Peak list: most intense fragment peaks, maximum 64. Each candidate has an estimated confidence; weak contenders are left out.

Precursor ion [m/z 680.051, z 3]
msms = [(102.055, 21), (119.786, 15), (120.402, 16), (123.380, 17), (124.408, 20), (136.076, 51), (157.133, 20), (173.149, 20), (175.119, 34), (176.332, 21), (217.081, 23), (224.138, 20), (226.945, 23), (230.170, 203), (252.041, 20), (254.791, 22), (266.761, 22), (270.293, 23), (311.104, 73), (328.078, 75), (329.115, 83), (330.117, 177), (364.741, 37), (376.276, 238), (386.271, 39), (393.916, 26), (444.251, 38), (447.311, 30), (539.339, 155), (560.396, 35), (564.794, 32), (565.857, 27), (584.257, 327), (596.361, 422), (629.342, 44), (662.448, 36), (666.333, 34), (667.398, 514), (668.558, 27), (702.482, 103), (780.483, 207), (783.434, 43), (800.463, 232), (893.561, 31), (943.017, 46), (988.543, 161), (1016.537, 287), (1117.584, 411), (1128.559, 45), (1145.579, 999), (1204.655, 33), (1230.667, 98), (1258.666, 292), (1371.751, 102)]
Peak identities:
m/z 102.055: imm(E)
m/z 136.076: imm(Y)
m/z 217.081: internal SE
m/z 230.170: whole tag
m/z 376.276: y1
m/z 386.271: b1
m/z 444.251: b5++
m/z 539.339: y2
m/z 596.361: y3
m/z 667.398: y4
m/z 780.483: y5
m/z 783.434: b4-NH3
m/z 800.463: b4
m/z 893.561: y6
m/z 988.543: a6
m/z 1016.537: b6
m/z 1117.584: a7
m/z 1128.559: b7-NH3
m/z 1145.579: b7
m/z 1230.667: a8
m/z 1258.666: b8
m/z 1371.751: b9
Top candidate: (+229.16)-RIWDSEEILAGYK(+229.16)
Certainty: 0.99
Monoisotopic mass: 2037.1301 Da
Intensity explained: 75%
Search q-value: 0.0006
Termini: one end was not made by the enzyme
Order not fixed by the main ion series: I2-D4

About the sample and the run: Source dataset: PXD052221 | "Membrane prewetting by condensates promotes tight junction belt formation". Taxon: Canis lupus familiaris. Sample conditions: strain: MDCK-II. Digestion: trypsin. Run on Orbitrap Fusion Lumos.